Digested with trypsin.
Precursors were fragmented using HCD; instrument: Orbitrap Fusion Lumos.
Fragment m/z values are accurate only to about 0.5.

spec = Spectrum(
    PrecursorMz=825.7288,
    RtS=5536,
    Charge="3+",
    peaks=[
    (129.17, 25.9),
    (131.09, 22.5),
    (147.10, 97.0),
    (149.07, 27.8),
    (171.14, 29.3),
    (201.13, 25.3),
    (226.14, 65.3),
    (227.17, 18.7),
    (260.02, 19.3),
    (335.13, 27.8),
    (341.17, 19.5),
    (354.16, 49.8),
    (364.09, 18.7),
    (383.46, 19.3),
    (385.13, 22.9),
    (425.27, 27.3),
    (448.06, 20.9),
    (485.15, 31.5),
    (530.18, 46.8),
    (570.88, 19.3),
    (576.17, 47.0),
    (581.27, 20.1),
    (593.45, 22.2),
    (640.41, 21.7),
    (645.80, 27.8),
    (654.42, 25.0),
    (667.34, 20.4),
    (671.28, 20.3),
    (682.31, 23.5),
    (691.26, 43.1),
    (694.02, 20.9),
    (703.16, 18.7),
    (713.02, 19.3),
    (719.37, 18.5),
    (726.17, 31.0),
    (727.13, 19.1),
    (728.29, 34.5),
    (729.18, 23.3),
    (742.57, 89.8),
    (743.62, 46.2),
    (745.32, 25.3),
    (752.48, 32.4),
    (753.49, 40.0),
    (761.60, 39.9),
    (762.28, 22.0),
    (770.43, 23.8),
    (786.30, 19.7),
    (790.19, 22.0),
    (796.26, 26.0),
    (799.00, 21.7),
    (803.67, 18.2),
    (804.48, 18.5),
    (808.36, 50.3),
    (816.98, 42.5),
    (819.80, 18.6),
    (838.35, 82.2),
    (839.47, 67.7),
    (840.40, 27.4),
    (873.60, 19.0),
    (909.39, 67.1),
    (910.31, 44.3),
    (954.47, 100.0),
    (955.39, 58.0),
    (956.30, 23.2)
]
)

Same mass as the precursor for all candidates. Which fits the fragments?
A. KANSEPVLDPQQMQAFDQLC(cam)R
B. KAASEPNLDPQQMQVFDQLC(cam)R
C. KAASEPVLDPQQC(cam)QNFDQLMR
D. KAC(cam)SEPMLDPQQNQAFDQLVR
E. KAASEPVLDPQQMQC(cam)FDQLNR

A (KANSEPVLDPQQMQAFDQLC(cam)R). Matched fragment ions of the b and y series: 17 for A, 8 for B, 3 for C, 2 for D and 6 for E.

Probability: 99%
Assigned peaks:
201.13 b4^2
335.13 y2
448.06 y3
530.18 b5
576.17 y4
581.27 b11-18^2
654.42 b12^2
691.26 y5
713.02 y11^2
761.60 y12^2
838.35 y6
909.39 y7
910.31 y7 13C
954.47 b9
955.39 b9 13C